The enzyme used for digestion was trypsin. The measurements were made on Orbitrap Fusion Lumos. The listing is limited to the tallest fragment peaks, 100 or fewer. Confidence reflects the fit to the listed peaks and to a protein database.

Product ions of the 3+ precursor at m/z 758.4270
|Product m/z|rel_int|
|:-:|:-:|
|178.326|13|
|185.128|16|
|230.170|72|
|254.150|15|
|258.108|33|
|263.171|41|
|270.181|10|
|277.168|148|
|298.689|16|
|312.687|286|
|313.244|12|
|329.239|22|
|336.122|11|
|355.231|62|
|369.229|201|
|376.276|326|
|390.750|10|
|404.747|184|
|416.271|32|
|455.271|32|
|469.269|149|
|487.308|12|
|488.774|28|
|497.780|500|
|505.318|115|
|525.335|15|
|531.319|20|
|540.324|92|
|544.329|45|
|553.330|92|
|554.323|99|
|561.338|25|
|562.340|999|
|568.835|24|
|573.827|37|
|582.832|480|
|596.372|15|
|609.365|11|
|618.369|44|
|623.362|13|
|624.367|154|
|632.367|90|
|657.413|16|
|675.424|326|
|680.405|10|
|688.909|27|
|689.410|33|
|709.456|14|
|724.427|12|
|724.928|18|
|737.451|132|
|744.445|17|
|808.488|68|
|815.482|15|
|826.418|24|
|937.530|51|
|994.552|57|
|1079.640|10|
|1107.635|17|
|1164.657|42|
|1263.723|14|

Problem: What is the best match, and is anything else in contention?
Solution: [TMT6plex]-VSHALAEGLGVIAC[Trioxidation]IGEK[TMT6plex]
Match confidence: 90%
Other contenders: nothing close

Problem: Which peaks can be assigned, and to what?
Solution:
mz,ion
185.128,int. AL
230.170,cleaved tag
258.108,int. AEG
270.181,int. LGV
277.168,b3++
312.687,b4++
329.239,b1+
336.122,int. IAC[Trioxidation]
369.229,b5++
376.276,y1+
404.747,b6++
416.271,b2+
469.269,b7++
487.308,y2-H2O+
488.774,b8-H2O++
497.780,b8++
505.318,y2+
525.335,a3+
544.329,y3-H2O+
553.330,b3+
554.323,b9++
562.340,y3+
573.827,b10-H2O++
582.832,b10++
596.372,a4+
623.362,b11-H2O++
624.367,b4+
632.367,b11++
657.413,y4-H2O+
675.424,y4+
688.909,b12++
689.410,b12++ 13C
709.456,a5+
724.427,b13++
724.928,b13++ 13C
737.451,b5+
808.488,b6+
826.418,y5+
937.530,b7+
994.552,b8+
1079.640,a9+
1107.635,b9+
1164.657,b10+
1263.723,b11+

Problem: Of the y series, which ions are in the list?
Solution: y1, y2, y3, y4 and y5.

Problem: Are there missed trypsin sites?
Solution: None present.